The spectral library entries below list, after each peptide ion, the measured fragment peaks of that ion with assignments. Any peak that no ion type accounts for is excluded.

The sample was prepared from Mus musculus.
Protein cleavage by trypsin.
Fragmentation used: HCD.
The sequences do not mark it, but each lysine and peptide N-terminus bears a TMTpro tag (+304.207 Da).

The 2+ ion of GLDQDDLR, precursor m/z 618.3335
(112.09,2) immonium R-NH3
(158.09,5) y1-NH3
(175.12,22) y1
(271.18,5) y2-NH3
(288.20,100) y2
(305.21,3) whole tag
(359.12,2) internal DQD
(362.24,4) b1
(386.20,2) y3-NH3
(403.23,15) y3
(475.33,7) b2
(590.35,16) b3
(609.33,2) precursor-H2O^2
(628.31,3) y5-H2O
(629.29,2) y5-NH3
(646.32,25) y5
(718.41,2) b4
(761.34,2) y6
(833.44,8) b5
(931.45,3) b6-NH3
(948.46,36) b6
Assignment confidence: 99%

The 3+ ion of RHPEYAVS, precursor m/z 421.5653
(110.07,2) immonium H
(136.08,11) immonium Y
(187.11,2) y2-H2O
(205.12,5) y2
(227.10,3) internal PE
(291.18,1) b2-NH3^2
(299.69,5) b2^2
(348.22,2) b3^2
(390.17,3) internal PEY
(404.23,10) b4-NH3^2
(412.74,71) b4^2
(461.20,1) internal PEYA
(461.32,4) b1
(485.26,1) b5-H2O^2
(485.76,6) b5-NH3^2
(494.27,100) b5^2
(521.28,4) b6-NH3^2
(529.79,95) b6^2
(579.32,5) b7^2
(581.35,6) b2-NH3
(598.37,2) b2
(824.47,3) b4
(959.54,1) a5
(987.53,4) b5
(1030.58,7) a6
(1058.57,7) b6
Assignment confidence: 99%

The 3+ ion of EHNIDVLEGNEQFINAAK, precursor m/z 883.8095
(110.07,16) immonium H
(120.08,9) immonium F
(240.10,7) internal EQ-H2O
(243.13,5) internal LE
(258.11,7) internal EQ
(305.21,12) whole tag
(343.18,21) b3^2
(399.73,8) b4^2
(434.26,7) b1
(451.32,60) y1
(457.24,100) b5^2
(498.26,5) b6-NH3^2
(506.77,61) b6^2
(522.36,56) y2
(563.32,22) b7^2
(571.32,14) b2
(593.40,22) y3
(627.84,16) b8^2
(656.35,10) b9^2
(685.36,17) b3
(690.42,5) y4-NH3
(707.44,72) y4
(713.37,6) b10^2
(713.87,10) b10^2 iso1
(769.38,5) b11-NH3^2
(777.89,32) b11^2
(798.44,18) b4
(820.52,32) y5
(833.41,9) b12-NH3^2
(841.92,18) b12^2
(913.47,32) b5
(915.46,5) b13^2
(915.96,7) b13^2 iso1
(967.59,15) y6
(1012.54,33) b6
(1125.63,22) b7
(1254.67,12) b8
(1425.73,5) b10
Assignment confidence: 99%

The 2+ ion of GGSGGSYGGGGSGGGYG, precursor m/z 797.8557
(136.08,100) immonium Y
(184.07,12) internal GSG-H2O
(202.08,12) internal GSG
(221.09,9) y2-H2O
(239.10,27) y2
(259.10,9) internal GSGG
(278.11,12) y3-H2O
(305.21,12) whole tag
(335.14,11) y4-H2O
(506.29,16) b3
(563.31,10) b4
(620.33,25) b5
(679.37,10) a6
(689.36,13) b6-H2O
(707.36,68) b6
(842.44,16) a7
(852.42,18) b7-H2O
(870.43,43) b7
(927.45,33) b8
(984.47,24) b9
(1041.49,24) b10
(1098.51,21) b11
(1167.54,11) b12-H2O
(1299.60,10) b14
Assignment confidence: 99%